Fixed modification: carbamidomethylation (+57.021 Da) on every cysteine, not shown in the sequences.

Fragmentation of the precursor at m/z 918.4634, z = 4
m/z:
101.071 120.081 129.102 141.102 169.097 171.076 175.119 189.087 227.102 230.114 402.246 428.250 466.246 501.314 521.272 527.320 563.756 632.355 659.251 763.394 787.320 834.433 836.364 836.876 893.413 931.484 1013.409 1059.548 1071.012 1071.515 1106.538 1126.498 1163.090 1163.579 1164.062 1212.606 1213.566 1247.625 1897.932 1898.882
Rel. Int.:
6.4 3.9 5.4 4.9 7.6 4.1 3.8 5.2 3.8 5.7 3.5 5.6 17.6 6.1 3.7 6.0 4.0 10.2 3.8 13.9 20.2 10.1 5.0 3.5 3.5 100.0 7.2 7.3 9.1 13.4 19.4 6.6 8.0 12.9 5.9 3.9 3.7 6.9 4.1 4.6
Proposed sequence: ERDEEQPELSTVEELIKDAIVSTQPAMMVNLR (99%)
Precursor error: +0.4 ppm | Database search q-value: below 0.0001 | Neutral mass: 3669.824 Da | Stretches of unproven order: E1-E5, P7-E8, S10-E14, K17-D18, S22-T23, N30-L31
Explained peaks:
931.484	y(8)
787.320	b(6)
1106.538	b(19)(2+)
466.246	y(8)(2+)
763.394	y(6)
1071.515	b(18)(2+) isotope
632.355	y(5)
834.433	y(7)
1071.012	b(18)(2+)
1163.090	b(20)(2+)
169.097	internal-PA
1059.548	y(9)
1013.409	b(8)
1247.625	y(11)
1126.498	b(9)
101.071	immonium Q
501.314	y(4)
230.114	internal-TQ
428.250	internal-IKDA
189.087	internal-ST
836.364	b(14)(2+)
141.102	internal-PA-CO
1897.932	b(16)
171.076	internal-ST-H2O
563.756	b(9)(2+)
1212.606	b(21)(2+)
175.119	y(1)
227.102	internal-PE
659.251	b(5)
402.246	y(3)

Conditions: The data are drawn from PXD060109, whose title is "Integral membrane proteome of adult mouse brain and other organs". Sample from Mus musculus. Experimental condition: genotype: wild type; material: kidney; extract: integral membrane fraction (carbonate-extracted); time: adult. Digestion: trypsin.